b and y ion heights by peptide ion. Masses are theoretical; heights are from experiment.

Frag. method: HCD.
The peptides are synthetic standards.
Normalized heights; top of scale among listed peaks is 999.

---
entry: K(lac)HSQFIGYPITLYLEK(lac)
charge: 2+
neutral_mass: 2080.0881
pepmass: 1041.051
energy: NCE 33
mz: [1743.9204, 1656.8883, 1620.8420, 1528.8297, 1457.7787, 1381.7614, 1344.6947, 1268.6772, 1243.6470, 1211.6558, 1048.5925, 1033.5101, 940.9933, 931.9880, 870.4468, 838.4557, 813.4254, 737.4080, 700.3413, 672.8510, 624.3239, 565.7851, 553.2729, 517.2587, 461.2606, 425.2143, 348.1765, 338.1823, 110.0706]
abundance: [63, 20, 33, 57, 28, 53, 25, 156, 26, 40, 247, 428, 21, 27, 107, 103, 142, 64, 209, 34, 185, 36, 103, 16, 107, 151, 135, 999, 99]
annotation: ["y14", "y13", "b13", "y12", "b12", "y11", "b11", "y10", "b10", "y9", "y8", "b8", "y15²⁺", "b15²⁺", "b7", "y6", "b6", "y5", "b5", "b11²⁺", "y4", "b9²⁺", "b4", "b8²⁺", "y3", "b3", "y2", "b2", "imm. H"]

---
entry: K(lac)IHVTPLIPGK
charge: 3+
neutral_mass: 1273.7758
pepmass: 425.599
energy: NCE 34
mz: [861.5193, 748.4352, 651.3824, 624.4079, 550.3348, 527.3552, 451.2664, 414.2711, 374.7213, 326.1949, 314.2074, 312.7076, 301.1870, 275.6710, 204.1343, 151.0972, 147.1128]
abundance: [103, 29, 229, 67, 125, 24, 535, 152, 71, 66, 38, 75, 999, 12, 356, 45, 196]
annotation: ["b7", "b6", "b5", "y6", "b4", "y5", "b3", "y4", "b6²⁺", "b5²⁺", "b2", "y6²⁺", "y3", "b4²⁺", "y2", "y3²⁺", "y1"]

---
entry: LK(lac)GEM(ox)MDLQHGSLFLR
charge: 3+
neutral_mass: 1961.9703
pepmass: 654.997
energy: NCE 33
mz: [1316.6780, 1185.6375, 1070.6106, 957.5265, 925.4504, 829.4679, 825.3923, 796.8816, 732.3604, 708.3183, 692.4090, 658.8427, 647.3069, 635.3875, 593.3224, 548.3555, 535.8089, 435.2714, 415.2376, 371.2289, 314.2074, 288.2030, 175.1190]
abundance: [79, 249, 210, 470, 135, 999, 987, 70, 221, 49, 808, 82, 77, 166, 160, 114, 204, 157, 262, 125, 378, 115, 412]
annotation: ["y11", "y10", "y9", "y8", "y15²⁺", "y7", "y14²⁺", "y13²⁺", "y12²⁺", "b12²⁺", "y6", "y11²⁺", "b5", "y5", "y10²⁺", "y4", "y9²⁺", "y3", "y7²⁺", "b3", "b2", "y2", "y1"]

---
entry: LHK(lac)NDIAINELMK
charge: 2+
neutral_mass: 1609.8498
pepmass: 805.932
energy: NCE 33
mz: [1360.7141, 1333.7111, 1220.6270, 1160.5980, 1091.5844, 1046.5551, 977.5414, 931.5281, 864.4574, 818.4440, 793.4203, 749.3901, 747.4069, 680.3362, 634.3229, 610.8171, 565.3093, 546.2958, 520.2800, 489.2744, 451.2664, 432.7323, 391.2374, 278.1533, 251.1503, 147.1128]
abundance: [524, 61, 244, 383, 44, 180, 184, 144, 332, 221, 171, 380, 178, 173, 281, 93, 41, 27, 86, 40, 404, 42, 154, 258, 999, 210]
annotation: ["y11", "b11", "b10", "y10", "b9", "y9", "b8", "y8", "b7", "y7", "b6", "y12²⁺", "y6", "b5", "y5", "b10²⁺", "b4", "b9²⁺", "y4", "b8²⁺", "b3", "b7²⁺", "y3", "y2", "b2", "y1"]